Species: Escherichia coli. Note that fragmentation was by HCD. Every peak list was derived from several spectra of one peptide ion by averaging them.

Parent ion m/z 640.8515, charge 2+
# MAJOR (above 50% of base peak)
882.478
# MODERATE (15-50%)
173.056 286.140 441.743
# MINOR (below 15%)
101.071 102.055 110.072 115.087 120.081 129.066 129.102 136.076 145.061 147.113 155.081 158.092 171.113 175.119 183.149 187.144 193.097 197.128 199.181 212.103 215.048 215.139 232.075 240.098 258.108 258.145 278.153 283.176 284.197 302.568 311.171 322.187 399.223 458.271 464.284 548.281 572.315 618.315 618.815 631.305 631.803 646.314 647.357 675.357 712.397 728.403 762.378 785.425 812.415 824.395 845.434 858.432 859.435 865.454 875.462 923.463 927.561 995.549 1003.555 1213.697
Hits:
#1 (carb)-ELIPGGVNSPVR	0.99
Mods: carbamylation on the N-terminus
Calculated monoisotopic mass: 1279.6884 Da
Explained intensity: 66%
Bond coverage: 8 of 11
Protein's organism: Escherichia coli
Residues whose order the peaks leave open: G6-V7, S9-V11
Annotation: 102.055 -> E immonium, 145.061 -> a1, 155.081 -> int PG, 158.092 -> y1-NH3, 173.056 -> b1, 175.119 -> y1, 197.128 -> int PV, 212.103 -> int PGG, 258.145 -> a2, 286.140 -> b2, 311.171 -> int PGGV, 399.223 -> b3, 441.743 -> y9^2+, 458.271 -> y4, 572.315 -> y5, 728.403 -> y7, 785.425 -> y8, 865.454 -> y9-NH3, 882.478 -> y9